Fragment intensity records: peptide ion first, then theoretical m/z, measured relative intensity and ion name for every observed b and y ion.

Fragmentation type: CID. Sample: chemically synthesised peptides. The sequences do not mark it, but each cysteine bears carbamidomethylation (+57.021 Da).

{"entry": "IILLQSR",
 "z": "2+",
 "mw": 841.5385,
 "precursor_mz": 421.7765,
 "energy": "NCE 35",
 "mz_values": [175.119, 227.175, 252.150, 262.151, 308.692, 340.259, 365.235, 390.210, 453.344, 503.294, 581.402, 616.378, 668.434, 729.462],
 "intensity_values": [8, 632, 1, 62, 71, 186, 16, 195, 75, 327, 32, 999, 6, 44],
 "assignment": ["y1", "b2", "y4(2+)", "y2", "y5(2+)", "b3", "y6(2+)", "y3", "b4", "y4", "b5", "y5", "b6", "y6"]}

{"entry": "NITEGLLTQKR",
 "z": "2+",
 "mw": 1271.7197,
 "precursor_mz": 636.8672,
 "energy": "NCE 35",
 "mz_values": [228.134, 303.214, 323.206, 329.182, 408.259, 431.272, 458.225, 472.780, 515.246, 523.304, 532.320, 579.846, 628.330, 645.404, 741.414, 758.488, 815.510, 842.462, 944.552, 970.520, 1045.600, 1098.615, 1158.684],
 "intensity_values": [180, 51, 3, 71, 73, 128, 28, 71, 88, 999, 443, 116, 916, 405, 69, 116, 717, 37, 399, 22, 808, 27, 1],
 "assignment": ["b2", "y2", "y5(2+)", "b3", "y7(2+)", "y3", "b4", "y8(2+)", "b5", "y9(2+)", "y4", "y10(2+)", "b6", "y5", "b7", "y6", "y7", "b8", "y8", "b9", "y9", "b10", "y10"]}

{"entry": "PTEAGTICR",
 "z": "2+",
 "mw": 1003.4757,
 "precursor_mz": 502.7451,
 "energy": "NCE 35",
 "mz_values": [175.119, 199.108, 275.144, 303.655, 328.150, 335.150, 339.174, 399.187, 403.695, 448.234, 454.219, 456.209, 549.281, 557.257, 606.303, 670.341, 677.340, 806.383, 830.371, 907.430],
 "intensity_values": [28, 268, 2, 8, 162, 118, 2, 271, 4, 143, 36, 27, 187, 26, 881, 20, 714, 999, 15, 334],
 "assignment": ["y1", "b2", "y4(2+)", "y5(2+)", "b3", "y2", "y6(2+)", "b4", "y7(2+)", "y3", "y8(2+)", "b5", "y4", "b6", "y5", "b7", "y6", "y7", "b8", "y8"]}

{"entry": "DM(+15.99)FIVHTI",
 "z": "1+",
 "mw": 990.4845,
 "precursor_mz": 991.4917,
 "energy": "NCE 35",
 "mz_values": [370.208, 410.138, 469.277, 523.222, 582.361, 622.291, 729.429, 759.349, 860.397, 876.465],
 "intensity_values": [325, 104, 85, 110, 65, 157, 83, 630, 999, 320],
 "assignment": ["y3", "b3", "y4", "b4", "y5", "b5", "y6", "b6", "b7", "y7"]}

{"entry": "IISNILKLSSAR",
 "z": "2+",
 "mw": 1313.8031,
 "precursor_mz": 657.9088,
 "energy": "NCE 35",
 "mz_values": [227.175, 246.156, 314.207, 331.203, 333.188, 387.745, 420.220, 428.250, 444.287, 448.302, 501.309, 533.304, 535.334, 541.334, 544.825, 601.367, 661.399, 774.483, 782.513, 887.567, 895.598, 982.630, 1001.610, 1069.662, 1088.642, 1140.699, 1201.726],
 "intensity_values": [72, 15, 31, 11, 63, 11, 311, 200, 31, 12, 102, 469, 25, 211, 999, 278, 52, 718, 31, 122, 125, 43, 80, 11, 420, 19, 14],
 "assignment": ["b2", "y2", "b3", "y6(2+)", "y3", "y7(2+)", "y4", "b4", "y8(2+)", "b8(2+)", "y9(2+)", "y5", "b10(2+)", "b5", "y10(2+)", "y11(2+)", "y6", "y7", "b7", "y8", "b8", "b9", "y9", "b10", "y10", "b11", "y11"]}

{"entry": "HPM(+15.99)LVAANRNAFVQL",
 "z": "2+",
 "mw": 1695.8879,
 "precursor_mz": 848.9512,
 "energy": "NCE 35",
 "mz_values": [260.160, 359.229, 382.154, 424.243, 481.264, 495.238, 506.297, 552.301, 577.334, 594.307, 596.306, 658.378, 665.344, 669.840, 691.377, 719.375, 731.895, 736.381, 780.422, 783.404, 961.521, 1006.525, 1032.558, 1103.596, 1120.568, 1191.605, 1202.664, 1315.748, 1338.674, 1437.742, 1462.783, 1559.836],
 "intensity_values": [37, 39, 4, 2, 7, 22, 45, 4, 28, 65, 36, 11, 37, 232, 15, 651, 17, 628, 999, 672, 105, 34, 134, 249, 10, 50, 118, 341, 66, 134, 460, 49],
 "assignment": ["y2", "y3", "b3", "y7(2+)", "y8(2+)", "b4", "y4", "y10(2+)", "y5", "b5", "b11(2+)", "y12(2+)", "b6", "b12(2+)", "y6", "b13(2+)", "y13(2+)", "b7", "y14(2+)", "b14(2+)", "y8", "b9", "y9", "y10", "b10", "b11", "y11", "y12", "b12", "b13", "y13", "y14"]}

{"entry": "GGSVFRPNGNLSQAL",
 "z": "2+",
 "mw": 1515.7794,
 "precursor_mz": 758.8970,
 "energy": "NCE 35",
 "mz_values": [301.151, 331.198, 351.190, 408.212, 418.230, 448.219, 531.314, 535.291, 550.286, 604.320, 645.357, 657.831, 658.359, 693.350, 701.373, 701.875, 702.378, 730.386, 815.416, 816.421, 872.437, 913.474, 986.480, 1069.575, 1099.564, 1186.596, 1216.643, 1314.655, 1315.712, 1385.692],
 "intensity_values": [13, 41, 18, 8, 27, 29, 57, 7, 17, 394, 164, 94, 471, 999, 181, 181, 205, 271, 21, 177, 31, 63, 19, 46, 56, 40, 25, 7, 24, 10],
 "assignment": ["b4", "y3", "b7(2+)", "b8(2+)", "y4", "b5", "y5", "y10(2+)", "b11(2+)", "b6", "y6", "b13(2+)", "y12(2+)", "b14(2+)", "b7", "y13(2+)", "y7", "y14(2+)", "b8", "y8", "b9", "y9", "b10", "y10", "b11", "b12", "y11", "b13", "y12", "b14"]}

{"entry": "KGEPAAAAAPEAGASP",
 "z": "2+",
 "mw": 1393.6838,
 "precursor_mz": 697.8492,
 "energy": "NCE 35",
 "mz_values": [203.103, 274.140, 315.166, 331.161, 384.206, 402.198, 412.219, 432.732, 483.256, 497.254, 531.241, 532.772, 554.293, 561.283, 596.801, 625.330, 628.294, 640.318, 696.367, 767.405, 770.368, 841.405, 864.457, 912.442, 983.479, 993.500, 1064.537, 1080.532, 1121.559, 1192.596, 1209.575, 1266.596, 1279.628],
 "intensity_values": [14, 1, 7, 2, 3, 8, 1, 1, 7, 15, 1, 14, 29, 49, 222, 31, 97, 999, 1, 159, 14, 14, 2, 5, 1, 32, 26, 8, 12, 126, 1, 1, 51],
 "assignment": ["y2", "y3", "b3", "y4", "b9(2+)", "y5", "b4", "b10(2+)", "b5", "b11(2+)", "y6", "b12(2+)", "b6", "b13(2+)", "b14(2+)", "b7", "y7", "b15(2+)", "b8", "b9", "y9", "y10", "b10", "y11", "y12", "b11", "b12", "y13", "b13", "b14", "y14", "y15", "b15"]}